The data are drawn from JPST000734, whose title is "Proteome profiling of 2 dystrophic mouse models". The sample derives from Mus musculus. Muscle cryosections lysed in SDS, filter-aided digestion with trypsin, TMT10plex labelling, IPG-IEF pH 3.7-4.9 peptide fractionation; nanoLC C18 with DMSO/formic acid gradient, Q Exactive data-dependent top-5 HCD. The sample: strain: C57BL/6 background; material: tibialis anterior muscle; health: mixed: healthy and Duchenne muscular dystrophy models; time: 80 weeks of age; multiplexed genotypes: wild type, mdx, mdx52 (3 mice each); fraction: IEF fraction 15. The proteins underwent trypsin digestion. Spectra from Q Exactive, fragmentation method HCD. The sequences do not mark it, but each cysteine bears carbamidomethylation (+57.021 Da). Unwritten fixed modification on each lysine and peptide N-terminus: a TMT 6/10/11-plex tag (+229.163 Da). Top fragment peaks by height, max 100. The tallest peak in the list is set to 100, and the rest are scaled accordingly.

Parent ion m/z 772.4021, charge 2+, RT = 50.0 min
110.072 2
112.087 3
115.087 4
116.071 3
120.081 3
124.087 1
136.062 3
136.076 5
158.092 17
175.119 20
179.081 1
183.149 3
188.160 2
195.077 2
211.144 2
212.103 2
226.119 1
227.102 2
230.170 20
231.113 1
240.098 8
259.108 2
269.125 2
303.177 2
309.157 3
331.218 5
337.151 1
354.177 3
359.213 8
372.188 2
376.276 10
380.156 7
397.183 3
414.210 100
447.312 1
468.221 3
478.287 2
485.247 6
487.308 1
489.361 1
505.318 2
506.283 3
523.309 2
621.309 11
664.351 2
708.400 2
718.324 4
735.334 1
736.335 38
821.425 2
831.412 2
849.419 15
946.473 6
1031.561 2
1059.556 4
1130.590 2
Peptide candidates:
* EFDDLPLAE[-18.0106]QR: very likely
Mods: dehydration on E9 | Chemical formula: C66[13C]4H107N16[15N]O22 | Precursor mass error: +1.0 ppm | Intensity explained: 81% | Backbone bonds with an ion: 10 of 10 | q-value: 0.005 | Protein match: Sarcoplasmic/endoplasmic reticulum calcium ATPase 1 (Atp2a1, Q8R429) | Location: 657-667 | Observed mass: 1542.790 Da | Residues the ladder does not order: none
Matched peaks: Imm-R-NH3 at 112.087, Imm-F at 120.081, y1-NH3 at 158.092, y1 at 175.119, internal LP-CO at 183.149, internal LP at 211.144, internal E[-18.0106]Q-CO at 212.103, tag ion at 230.170, internal E[-18.0106]Q at 240.098, y2 at 303.177, a1 at 331.218, b1 at 359.213, y3-NH3 at 397.183, y3 at 414.210, y4-NH3 at 468.221, a2 at 478.287, y4 at 485.247, b2 at 506.283, b3 at 621.309, b4-H2O at 718.324, b4 at 736.335, a5 at 821.425, b5-H2O at 831.412, b5 at 849.419, b6 at 946.473, a7 at 1031.561, b7 at 1059.556, b8 at 1130.590